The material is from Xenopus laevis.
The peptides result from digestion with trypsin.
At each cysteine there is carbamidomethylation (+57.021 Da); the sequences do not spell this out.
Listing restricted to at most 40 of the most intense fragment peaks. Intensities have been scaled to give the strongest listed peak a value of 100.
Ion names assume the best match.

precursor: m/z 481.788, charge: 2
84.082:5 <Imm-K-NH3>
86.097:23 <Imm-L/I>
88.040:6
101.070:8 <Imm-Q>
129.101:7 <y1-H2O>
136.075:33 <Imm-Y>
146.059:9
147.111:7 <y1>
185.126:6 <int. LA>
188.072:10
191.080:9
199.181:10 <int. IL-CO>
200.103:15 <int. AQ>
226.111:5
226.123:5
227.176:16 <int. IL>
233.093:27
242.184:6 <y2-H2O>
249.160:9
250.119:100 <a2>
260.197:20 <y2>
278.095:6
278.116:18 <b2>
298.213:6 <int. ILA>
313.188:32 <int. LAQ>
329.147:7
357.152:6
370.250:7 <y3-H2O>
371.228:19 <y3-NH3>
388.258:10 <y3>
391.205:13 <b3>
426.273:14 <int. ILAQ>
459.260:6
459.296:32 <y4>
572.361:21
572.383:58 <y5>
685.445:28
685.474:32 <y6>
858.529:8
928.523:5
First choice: NYILAQLK - 99%
PTMs: none
Monoisotopic mass: 961.5597 Da
Backbone bonds with an ion: 6 of 7
Residues the ladder does not order: N1-Y2